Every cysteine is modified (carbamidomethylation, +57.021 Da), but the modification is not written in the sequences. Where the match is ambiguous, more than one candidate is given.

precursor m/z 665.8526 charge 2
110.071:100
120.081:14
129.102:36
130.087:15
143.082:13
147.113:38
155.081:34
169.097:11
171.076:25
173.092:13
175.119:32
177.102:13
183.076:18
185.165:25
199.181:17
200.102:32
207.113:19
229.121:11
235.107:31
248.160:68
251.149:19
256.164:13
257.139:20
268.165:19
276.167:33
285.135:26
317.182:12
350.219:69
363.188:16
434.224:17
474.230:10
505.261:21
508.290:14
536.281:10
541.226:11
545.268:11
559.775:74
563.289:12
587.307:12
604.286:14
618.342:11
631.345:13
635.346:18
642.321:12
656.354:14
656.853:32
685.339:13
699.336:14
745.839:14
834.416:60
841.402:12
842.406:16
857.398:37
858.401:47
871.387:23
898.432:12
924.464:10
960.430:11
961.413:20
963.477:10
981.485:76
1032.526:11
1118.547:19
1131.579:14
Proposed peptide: VLHFSEIAAN(deam)TK 0.99
Modified residues: deamidation on N10 | Formula: C60H95N15O19 | Error: -1.7 ppm | Backbone bonds with an ion: 9 of 11 | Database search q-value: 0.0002 | Observed mass: 1329.691 Da | Order not shown by the fragments: V1-L2, S5-E6
Peak identities:
110.071 → immonium H
120.081 → immonium F
129.102 → y1-H2O
130.087 → y1-NH3
143.082 → int AA
147.113 → y1
185.165 → a2
207.113 → int FS-CO
235.107 → int FS
248.160 → y2
251.149 → int LH
256.164 → int IAA
257.139 → int HF-CO
285.135 → int HF
350.219 → b3
363.188 → y3
434.224 → y4
505.261 → y5
559.775 → y10++
618.342 → y6
656.853 → parent-H2O++
834.416 → y8
963.477 → y9-H2O
981.485 → y9
1118.547 → y10

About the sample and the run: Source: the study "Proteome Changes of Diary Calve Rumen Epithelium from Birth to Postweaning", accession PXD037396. Taxonomy: Bos taurus. The sample: strain: Holstein; material: rumen epithelium. The digestion used trypsin. Precursors were fragmented using HCD; instrument: Q Exactive HF.